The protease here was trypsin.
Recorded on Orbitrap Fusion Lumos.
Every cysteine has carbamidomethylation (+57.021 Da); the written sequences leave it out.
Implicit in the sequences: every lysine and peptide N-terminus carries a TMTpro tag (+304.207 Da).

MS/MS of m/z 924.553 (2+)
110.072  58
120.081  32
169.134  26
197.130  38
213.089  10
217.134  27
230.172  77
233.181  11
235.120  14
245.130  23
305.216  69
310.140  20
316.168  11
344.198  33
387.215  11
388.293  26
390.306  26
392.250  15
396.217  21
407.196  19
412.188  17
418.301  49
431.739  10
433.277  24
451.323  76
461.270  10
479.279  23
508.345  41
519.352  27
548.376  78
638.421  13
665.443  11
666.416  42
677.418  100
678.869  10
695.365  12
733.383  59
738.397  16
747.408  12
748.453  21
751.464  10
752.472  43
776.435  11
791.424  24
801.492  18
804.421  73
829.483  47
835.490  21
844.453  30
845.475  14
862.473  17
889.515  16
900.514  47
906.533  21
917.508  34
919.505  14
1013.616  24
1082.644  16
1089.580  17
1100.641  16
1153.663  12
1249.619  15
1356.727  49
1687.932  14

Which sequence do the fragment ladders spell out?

The uncharged mass of the precursor at m/z 924.553 (2+) is 1847.091 Da.

We read the y series from the C-terminus, starting from water plus a proton (19.018):
y1 451.323: +432.305 = K(+304.21)
y3 677.418: +226.095 = perhaps E + P (order unknown)
y4 748.453: +71.035 = A
y5 835.490: +87.037 = S
Taking the last y ion from MH+ leaves 1012.61 = a gap that this step does not resolve

Beginning at a proton (1.007), read the b ions from the N-terminus:
b1 418.301: +417.294 = L/I with the terminal +304.21
b2 519.352: +101.051 = T
b3 666.416: +147.064 = F
b4 829.483: +163.067 = Y
b5 900.514: +71.031 = A
b6 1013.616: +113.102 = L/I
b7 1100.641: +87.025 = S

Combined: LTFYALSA{226.095}K. These steps give only the mass of each gap. Leu and Ile weigh the same, so both are written L.

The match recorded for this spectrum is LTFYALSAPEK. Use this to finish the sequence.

226.095: PE, 226.095 by calculation
Whole peptide: calculated 1847.069 Da, measured 1847.091.

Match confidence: 0.90
Peak identities: 120.08 (immonium F), 305.22 (whole tag), 390.31 (a1+), 412.19 (int TFY), 418.30 (b1+), 451.32 (y1+), 519.35 (b2+), 638.42 (a3+), 666.42 (b3+), 677.42 (y3+), 748.45 (y4+), 801.49 (a4+), 829.48 (b4+), 835.49 (y5+), 900.51 (b5+), 1013.62 (b6+), 1082.64 (b7-H2O+), 1100.64 (b7+), 1153.66 (b8-H2O+)